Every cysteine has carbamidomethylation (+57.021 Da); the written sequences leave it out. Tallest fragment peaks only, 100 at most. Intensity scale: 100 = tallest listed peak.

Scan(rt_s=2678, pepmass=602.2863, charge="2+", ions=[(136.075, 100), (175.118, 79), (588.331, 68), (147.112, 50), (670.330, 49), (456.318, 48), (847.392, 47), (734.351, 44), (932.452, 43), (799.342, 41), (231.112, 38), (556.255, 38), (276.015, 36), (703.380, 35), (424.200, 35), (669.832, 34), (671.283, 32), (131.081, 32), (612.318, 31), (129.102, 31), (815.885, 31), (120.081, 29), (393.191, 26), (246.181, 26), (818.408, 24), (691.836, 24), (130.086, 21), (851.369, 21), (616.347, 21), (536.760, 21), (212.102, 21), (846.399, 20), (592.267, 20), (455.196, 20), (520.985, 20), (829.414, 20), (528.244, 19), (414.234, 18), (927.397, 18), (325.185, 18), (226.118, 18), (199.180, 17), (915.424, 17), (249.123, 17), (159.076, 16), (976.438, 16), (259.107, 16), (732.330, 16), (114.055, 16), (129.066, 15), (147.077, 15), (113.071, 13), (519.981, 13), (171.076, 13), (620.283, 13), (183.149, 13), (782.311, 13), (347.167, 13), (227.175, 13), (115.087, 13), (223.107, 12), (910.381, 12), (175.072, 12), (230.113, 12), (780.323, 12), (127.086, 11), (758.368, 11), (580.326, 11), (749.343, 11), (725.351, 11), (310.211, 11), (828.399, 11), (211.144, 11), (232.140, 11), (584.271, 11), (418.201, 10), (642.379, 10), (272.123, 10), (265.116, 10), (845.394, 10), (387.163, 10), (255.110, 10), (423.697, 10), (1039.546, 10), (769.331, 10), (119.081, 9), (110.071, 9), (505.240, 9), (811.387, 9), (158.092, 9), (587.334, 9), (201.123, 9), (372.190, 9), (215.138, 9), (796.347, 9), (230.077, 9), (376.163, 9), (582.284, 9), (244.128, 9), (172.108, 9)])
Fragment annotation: y(1) at 147.112, y(2) at 246.181, y(4) at 456.318, y(5) at 616.347, y(6) at 703.380, y(7) at 818.408, y(8) at 932.452, b(1) at 114.055, b(2) at 171.076, b(3) at 272.123, y(1)-H2O at 129.102, y(1)-NH3 at 130.086, y(8)-NH3 at 915.424, y(10)-H2O++ at 536.760, a(3) at 244.128
Proposed peptides:
* (ac)-AGTNDSCPLVK 99%
Modifications: acetylation on the N-terminus | Elemental formula: C49H82N14O19S | Mass error: -1.7 ppm | Explained intensity: 19% | Backbone bonds with an ion: 9 of 10 | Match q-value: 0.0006

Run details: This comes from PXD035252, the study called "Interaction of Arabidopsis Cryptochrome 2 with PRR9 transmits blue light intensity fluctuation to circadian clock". The sample was obtained from Arabidopsis thaliana. Recorded for this sample: genotype: PRR9:PRR9-GFP transgenic; material: seedlings; treatment: blue light 40 µmol m-2 s-1; time: 5 h blue light from ZT0 (ZT5); medium: MS medium with 3% sucrose; extract: GFP-Trap immunoprecipitation of PRR9-GFP, on-bead trypsin digest. The digesting enzyme was trypsin. Precursors were fragmented using HCD; instrument: Orbitrap Fusion Lumos.